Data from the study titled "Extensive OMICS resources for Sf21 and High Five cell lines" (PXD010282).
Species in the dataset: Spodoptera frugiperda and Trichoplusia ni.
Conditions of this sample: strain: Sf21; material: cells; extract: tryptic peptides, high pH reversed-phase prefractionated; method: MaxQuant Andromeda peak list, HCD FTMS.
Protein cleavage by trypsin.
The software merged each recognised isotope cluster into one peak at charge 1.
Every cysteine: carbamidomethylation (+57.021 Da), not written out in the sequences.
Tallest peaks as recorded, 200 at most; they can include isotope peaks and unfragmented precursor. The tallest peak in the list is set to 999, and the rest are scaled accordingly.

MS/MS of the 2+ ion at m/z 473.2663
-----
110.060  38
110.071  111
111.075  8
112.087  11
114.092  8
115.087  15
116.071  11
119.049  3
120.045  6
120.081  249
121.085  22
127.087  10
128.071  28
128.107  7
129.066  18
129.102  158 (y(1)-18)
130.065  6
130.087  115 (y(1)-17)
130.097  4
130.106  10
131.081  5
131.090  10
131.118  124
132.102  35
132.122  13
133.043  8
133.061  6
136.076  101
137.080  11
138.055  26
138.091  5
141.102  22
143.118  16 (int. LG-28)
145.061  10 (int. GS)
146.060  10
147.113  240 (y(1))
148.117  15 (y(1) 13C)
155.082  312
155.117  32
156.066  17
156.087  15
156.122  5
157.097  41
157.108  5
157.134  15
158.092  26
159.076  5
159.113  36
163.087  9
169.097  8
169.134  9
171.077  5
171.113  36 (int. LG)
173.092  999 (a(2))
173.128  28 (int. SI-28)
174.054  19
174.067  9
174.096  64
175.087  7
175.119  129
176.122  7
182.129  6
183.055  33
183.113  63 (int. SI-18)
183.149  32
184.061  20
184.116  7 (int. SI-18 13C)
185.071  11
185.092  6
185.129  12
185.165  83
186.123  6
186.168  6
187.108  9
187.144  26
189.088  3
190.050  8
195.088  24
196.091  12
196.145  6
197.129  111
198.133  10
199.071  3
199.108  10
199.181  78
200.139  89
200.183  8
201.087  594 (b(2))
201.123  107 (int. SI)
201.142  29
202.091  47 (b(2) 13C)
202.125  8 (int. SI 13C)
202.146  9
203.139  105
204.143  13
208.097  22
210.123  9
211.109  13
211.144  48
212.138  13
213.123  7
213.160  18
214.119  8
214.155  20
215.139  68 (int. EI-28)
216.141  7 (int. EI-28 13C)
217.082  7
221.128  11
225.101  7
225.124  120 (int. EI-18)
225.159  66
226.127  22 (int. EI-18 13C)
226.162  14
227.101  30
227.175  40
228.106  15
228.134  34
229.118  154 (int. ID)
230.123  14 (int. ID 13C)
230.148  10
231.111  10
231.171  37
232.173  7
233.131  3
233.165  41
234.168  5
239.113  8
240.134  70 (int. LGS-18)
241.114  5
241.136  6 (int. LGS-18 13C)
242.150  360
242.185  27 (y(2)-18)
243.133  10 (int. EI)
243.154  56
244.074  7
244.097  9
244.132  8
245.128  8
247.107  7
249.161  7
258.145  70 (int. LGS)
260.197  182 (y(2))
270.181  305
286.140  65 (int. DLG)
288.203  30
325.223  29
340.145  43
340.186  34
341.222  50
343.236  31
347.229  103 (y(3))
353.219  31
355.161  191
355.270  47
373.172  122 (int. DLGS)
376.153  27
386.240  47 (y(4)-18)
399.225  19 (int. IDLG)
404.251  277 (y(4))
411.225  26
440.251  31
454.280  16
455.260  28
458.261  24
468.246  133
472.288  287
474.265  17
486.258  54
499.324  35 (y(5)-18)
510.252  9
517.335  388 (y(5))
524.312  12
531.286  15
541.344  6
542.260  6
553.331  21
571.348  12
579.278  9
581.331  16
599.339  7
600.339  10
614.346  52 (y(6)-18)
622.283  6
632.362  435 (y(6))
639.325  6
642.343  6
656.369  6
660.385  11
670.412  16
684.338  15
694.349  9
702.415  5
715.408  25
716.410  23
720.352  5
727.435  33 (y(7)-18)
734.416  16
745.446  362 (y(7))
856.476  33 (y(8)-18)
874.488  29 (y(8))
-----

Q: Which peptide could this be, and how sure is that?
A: AEIDLGSIK
Confidence: 0.99

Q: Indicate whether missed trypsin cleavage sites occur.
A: Missed sites: 0.